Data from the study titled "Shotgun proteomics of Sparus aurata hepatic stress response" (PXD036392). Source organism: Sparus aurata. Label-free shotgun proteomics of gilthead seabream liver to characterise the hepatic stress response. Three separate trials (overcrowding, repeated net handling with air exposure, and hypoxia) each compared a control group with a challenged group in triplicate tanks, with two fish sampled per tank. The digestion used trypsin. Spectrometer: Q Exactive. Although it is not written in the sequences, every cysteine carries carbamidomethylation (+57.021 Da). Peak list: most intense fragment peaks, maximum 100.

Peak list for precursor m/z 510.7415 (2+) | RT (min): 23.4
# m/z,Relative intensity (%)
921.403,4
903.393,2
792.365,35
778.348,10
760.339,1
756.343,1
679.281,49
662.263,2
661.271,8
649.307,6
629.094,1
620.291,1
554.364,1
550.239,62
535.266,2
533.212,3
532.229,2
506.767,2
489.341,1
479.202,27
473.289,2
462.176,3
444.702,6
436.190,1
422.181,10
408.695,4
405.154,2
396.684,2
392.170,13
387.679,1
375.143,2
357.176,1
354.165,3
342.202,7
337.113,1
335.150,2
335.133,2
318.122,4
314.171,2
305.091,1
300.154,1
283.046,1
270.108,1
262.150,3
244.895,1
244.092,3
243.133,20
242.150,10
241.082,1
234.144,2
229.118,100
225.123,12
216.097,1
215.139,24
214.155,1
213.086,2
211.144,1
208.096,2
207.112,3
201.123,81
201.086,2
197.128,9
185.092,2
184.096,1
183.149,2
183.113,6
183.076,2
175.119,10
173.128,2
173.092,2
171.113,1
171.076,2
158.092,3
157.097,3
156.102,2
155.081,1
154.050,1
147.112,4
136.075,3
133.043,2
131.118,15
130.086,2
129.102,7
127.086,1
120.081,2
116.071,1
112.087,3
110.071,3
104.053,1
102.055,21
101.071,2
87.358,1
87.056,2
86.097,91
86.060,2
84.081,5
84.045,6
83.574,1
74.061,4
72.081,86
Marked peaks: {"72.081": "immonium V", "84.045": "immonium E-H2O", "86.097": "immonium L/I", "102.055": "immonium E", "112.087": "immonium R-NH3", "133.043": "immonium C(cam)", "158.092": "y1-NH3", "173.092": "int(EA-CO)", "175.119": "y1", "183.076": "int(EA-H2O)", "201.086": "int(EA)", "201.123": "a2", "215.139": "int(EI-CO)", "216.097": "int(ASG)", "225.123": "int(EI-H2O)", "229.118": "b2", "243.133": "int(EI)", "305.091": "int(SGC)", "314.171": "int(IEA)", "318.122": "y2-NH3", "335.150": "y2", "342.202": "b3", "375.143": "y3-NH3", "387.679": "y7-H2O^2+", "392.170": "y3", "396.684": "y7^2+", "462.176": "y4-NH3", "479.202": "y4", "532.229": "y5-H2O", "533.212": "y5-NH3", "550.239": "y5", "661.271": "y6-H2O", "679.281": "y6", "792.365": "y7", "903.393": "y8-H2O", "921.403": "y8"}
Rank 1: VEIEASGCR
Estimated probability: 0.99
Next best: none in contention
Error: -2.1 ppm | Matched intensity: 79% | Protein match: D-3-phosphoglycerate dehydrogenase (PHGDH, A0A671YUI3) | Position in protein: 421-429 | Precursor neutral mass: 1019.468 Da